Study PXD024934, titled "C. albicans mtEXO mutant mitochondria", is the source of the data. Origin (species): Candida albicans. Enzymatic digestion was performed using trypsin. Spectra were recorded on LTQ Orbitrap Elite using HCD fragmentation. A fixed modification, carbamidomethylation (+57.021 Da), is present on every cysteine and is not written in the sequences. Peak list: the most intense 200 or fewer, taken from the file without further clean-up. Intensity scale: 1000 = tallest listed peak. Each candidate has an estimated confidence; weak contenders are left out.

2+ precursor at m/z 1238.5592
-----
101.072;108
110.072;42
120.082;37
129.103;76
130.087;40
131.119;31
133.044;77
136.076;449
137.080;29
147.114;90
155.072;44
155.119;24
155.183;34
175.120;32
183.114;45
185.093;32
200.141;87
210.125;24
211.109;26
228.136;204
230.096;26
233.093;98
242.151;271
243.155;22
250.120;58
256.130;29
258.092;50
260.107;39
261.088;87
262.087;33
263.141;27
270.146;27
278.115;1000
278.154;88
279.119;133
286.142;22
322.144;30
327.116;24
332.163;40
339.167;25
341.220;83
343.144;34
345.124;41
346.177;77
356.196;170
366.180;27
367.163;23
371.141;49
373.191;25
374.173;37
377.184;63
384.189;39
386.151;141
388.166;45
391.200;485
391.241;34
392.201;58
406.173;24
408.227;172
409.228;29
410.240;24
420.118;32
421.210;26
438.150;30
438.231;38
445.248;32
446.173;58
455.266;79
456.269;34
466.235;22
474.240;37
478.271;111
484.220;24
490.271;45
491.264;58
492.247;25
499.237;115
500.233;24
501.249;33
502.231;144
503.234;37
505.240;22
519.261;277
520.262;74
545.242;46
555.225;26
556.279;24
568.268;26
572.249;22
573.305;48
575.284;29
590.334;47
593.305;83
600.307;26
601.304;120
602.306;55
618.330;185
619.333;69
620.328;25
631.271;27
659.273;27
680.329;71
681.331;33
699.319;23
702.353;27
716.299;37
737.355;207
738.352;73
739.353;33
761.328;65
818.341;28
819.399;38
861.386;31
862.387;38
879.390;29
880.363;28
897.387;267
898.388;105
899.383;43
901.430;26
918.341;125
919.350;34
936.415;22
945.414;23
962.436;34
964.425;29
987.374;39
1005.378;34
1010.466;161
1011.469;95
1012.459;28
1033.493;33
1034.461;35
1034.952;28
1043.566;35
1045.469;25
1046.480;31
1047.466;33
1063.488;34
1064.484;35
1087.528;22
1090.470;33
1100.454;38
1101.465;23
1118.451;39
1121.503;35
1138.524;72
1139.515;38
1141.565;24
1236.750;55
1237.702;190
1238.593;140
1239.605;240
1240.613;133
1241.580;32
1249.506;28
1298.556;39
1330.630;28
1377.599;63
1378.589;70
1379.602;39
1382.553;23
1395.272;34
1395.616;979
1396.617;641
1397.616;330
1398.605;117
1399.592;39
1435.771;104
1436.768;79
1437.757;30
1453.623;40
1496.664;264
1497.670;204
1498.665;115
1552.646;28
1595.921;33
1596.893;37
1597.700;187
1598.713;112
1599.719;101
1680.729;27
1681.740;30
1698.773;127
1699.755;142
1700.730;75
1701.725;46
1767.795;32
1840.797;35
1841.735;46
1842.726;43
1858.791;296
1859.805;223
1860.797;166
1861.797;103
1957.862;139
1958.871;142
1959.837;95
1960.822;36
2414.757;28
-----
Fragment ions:
101.072,immonium Q
129.103,y1-H2O
130.087,y1-NH3
133.044,immonium C(cam)
136.076,immonium Y
137.080,immonium Y M+1
147.114,y1
200.141,int. NL-CO
228.136,int. NL
230.096,int. PC-CO
242.151,int. LQ
243.155,int. LQ M+1
250.120,a2
258.092,int. PC
260.107,b2-H2O
261.088,b2-NH3
262.087,int. CT
278.115,b2
278.154,y2
279.119,b2 M+1
332.163,int. SIM
341.220,int. LQV
356.196,int. NLQ
373.191,b3-H2O
374.173,b3-NH3
386.151,int. PCQ
388.166,int. QVC
391.200,b3
391.241,y3
392.201,b3 M+1
420.118,int. CGSD
455.266,int. NLQV
456.269,int. NLQV M+1
478.271,y4
491.264,a4
499.237,int. PCQL
501.249,b4-H2O
502.231,b4-NH3
503.234,b4-NH3 M+1
519.261,b4
520.262,b4 M+1
575.284,y5-H2O
590.334,a5
593.305,y5
601.304,b5-NH3
602.306,b5-NH3 M+1
618.330,b5
619.333,b5 M+1
659.273,int. PCQLC
680.329,y6
681.331,y6 M+1
737.355,y7
738.352,y7 M+1
739.353,y7 M+2
761.328,b6-NH3
861.386,b7-H2O
862.387,b7-NH3
880.363,y8-NH3
897.387,y8
898.388,y8 M+1
962.436,b8-H2O
1010.466,y9
1011.469,y9 M+1
1034.461,y18-H2O 2+
1063.488,b9-H2O
1064.484,b9-NH3
1121.503,y10-NH3
1138.524,y10
1298.556,y11
1377.599,y12-H2O
1378.589,y12-NH3
1379.602,y12-NH3 M+1
1395.616,y12
1396.617,y12 M+1
1397.616,y12 M+2
1496.664,y13
1497.670,y13 M+1
1498.665,y13 M+2
1597.700,y14
1598.713,y14 M+1
1599.719,y14 M+2
1680.729,y15-H2O
1681.740,y15-NH3
1698.773,y15
1840.797,y16-H2O
1858.791,y16
1859.805,y16 M+1
1860.797,y16 M+2
1861.797,y16 M+3
1957.862,y17
1958.871,y17 M+1
Rank 1: YNLQVCTTTPCQLCGSDSIMK
ID confidence: 99%
Elemental formula: C101H166N28O36S4 | Matched intensity: 70% | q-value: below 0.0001 | Protein match: Uncharacterized protein (CAALFM_C200400CA, A0A1D8PG37) | Position in protein: 121-141 | Order taken from the database: Y1-N2